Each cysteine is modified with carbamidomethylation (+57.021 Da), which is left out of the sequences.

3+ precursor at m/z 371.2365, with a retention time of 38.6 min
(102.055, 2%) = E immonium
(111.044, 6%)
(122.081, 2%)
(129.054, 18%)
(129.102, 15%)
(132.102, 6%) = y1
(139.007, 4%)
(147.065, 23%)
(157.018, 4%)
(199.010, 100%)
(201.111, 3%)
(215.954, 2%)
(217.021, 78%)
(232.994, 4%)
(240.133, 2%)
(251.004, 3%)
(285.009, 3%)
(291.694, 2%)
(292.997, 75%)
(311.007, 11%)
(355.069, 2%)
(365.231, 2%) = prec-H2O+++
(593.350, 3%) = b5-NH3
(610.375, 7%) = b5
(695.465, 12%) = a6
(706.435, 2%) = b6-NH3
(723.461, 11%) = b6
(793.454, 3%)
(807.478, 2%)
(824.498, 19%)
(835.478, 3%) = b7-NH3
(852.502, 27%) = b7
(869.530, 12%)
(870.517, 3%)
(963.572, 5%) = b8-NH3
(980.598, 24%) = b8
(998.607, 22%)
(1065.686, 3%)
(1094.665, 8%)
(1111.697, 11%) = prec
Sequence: RPRSLLEKL
Probability correct: 99%
PTMs: none
Bond coverage: 4 of 8
From protein: Nucleic acid dioxygenase ALKBH1 (ALKBH1, Q13686)
Location: 160-168
Neutral mass: 1110.688 Da
Order not shown by the fragments: R1-L5

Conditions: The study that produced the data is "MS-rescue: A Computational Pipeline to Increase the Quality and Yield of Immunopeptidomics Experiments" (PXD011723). The material is from Homo sapiens. Was there a digestion step? No, the peptides were measured without protease treatment. Data were collected on Orbitrap Fusion Lumos.